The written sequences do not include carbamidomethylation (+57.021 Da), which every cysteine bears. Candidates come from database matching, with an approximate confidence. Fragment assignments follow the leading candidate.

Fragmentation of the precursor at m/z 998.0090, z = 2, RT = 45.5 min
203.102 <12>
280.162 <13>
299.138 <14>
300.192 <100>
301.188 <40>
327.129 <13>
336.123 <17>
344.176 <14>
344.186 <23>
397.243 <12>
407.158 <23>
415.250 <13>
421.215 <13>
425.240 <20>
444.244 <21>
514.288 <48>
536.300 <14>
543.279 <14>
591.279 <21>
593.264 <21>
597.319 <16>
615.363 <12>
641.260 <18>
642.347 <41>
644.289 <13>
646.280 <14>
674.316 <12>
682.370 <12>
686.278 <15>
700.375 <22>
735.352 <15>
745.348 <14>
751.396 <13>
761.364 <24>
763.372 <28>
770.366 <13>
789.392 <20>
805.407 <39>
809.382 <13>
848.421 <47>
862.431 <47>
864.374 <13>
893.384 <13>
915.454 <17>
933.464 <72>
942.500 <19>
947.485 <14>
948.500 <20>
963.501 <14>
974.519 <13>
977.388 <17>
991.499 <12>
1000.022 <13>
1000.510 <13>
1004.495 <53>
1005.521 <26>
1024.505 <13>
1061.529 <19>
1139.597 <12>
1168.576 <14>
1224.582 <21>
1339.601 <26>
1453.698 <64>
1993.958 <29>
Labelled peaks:
| m/z | ion |
|---|---|
| 300.192 | y3 |
| 991.499 | y10 |
| 344.186 | b3 |
| 514.288 | b5 |
| 642.347 | b6 |
| 862.431 | b8 |
| 933.464 | b9 |
| 1004.495 | b10 |
| 1061.529 | b11 |
| 1224.582 | b12 |
| 1339.601 | b13 |
| 425.240 | b4-H2O |
| 915.454 | b9-H2O |
| 203.102 | a2 |
| 407.158 | int. AGYD |
Top hit: ETLVAQGYAAGYDLSGVLPA
Match confidence: very high
Runners-up: none
Modified residues: none
Calculated mass: 1993.9997 Da
Intensity explained: 37%
Backbone bonds with an ion: 10 of 19
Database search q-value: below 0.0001
Protein: Phosphatase (CCNA_00973, A0A0H3C6T6)
Protein's organism: Caulobacter vibrioides
Measured neutral mass: 1994.003 Da

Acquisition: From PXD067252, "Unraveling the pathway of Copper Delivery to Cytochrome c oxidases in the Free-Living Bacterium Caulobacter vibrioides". Origin (species): Caulobacter vibrioides NA1000. Washed cell pellets lysed by pressure disruption with 0.01% SDS; FASP with DTT/iodoacetamide and overnight trypsin digestion; nanoElute C18 25 cm nano-LC coupled to timsTOF Pro, DDA-PASEF, Mascot search. Experimental condition: strain: NA1000; material: whole cells. Protein cleavage by trypsin. Mass spectrometer used: timsTOF Pro.